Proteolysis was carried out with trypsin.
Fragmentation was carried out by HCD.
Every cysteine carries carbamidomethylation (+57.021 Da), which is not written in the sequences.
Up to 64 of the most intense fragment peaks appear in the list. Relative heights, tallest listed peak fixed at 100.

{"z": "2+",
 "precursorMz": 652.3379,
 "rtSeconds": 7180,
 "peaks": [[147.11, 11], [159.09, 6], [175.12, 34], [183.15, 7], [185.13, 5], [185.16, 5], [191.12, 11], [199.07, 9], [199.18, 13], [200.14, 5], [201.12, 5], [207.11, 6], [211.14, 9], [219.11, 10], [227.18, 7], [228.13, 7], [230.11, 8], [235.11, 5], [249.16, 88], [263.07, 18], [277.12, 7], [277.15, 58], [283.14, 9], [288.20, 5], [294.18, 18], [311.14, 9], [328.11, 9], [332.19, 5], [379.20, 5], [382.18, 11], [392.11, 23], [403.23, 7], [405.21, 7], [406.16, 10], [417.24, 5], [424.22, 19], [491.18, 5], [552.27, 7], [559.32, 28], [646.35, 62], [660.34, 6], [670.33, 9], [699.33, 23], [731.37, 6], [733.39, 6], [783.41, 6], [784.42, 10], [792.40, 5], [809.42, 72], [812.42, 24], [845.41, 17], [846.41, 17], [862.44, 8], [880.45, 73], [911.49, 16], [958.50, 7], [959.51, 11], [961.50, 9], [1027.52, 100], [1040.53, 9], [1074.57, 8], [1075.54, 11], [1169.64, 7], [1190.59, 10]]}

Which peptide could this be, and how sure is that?
LYFAYSGVLDR
P(correct): 99%

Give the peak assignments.
y9 (1027.52) | a2 (249.16) | y8 (880.45) | y7 (809.42) | y6 (646.35) | b2 (277.15) | y1 (175.12) | y5 (559.32) | b3 (424.22) | int FA-CO (191.12) | int YFA (382.18) | int FA (219.11) | y10 (1190.59) | int YF-CO (283.14) | int YF (311.14) | y8-H2O (862.44) | y3 (403.23) | y7^2 (405.21) | int AY-CO (207.11) | int AY (235.11)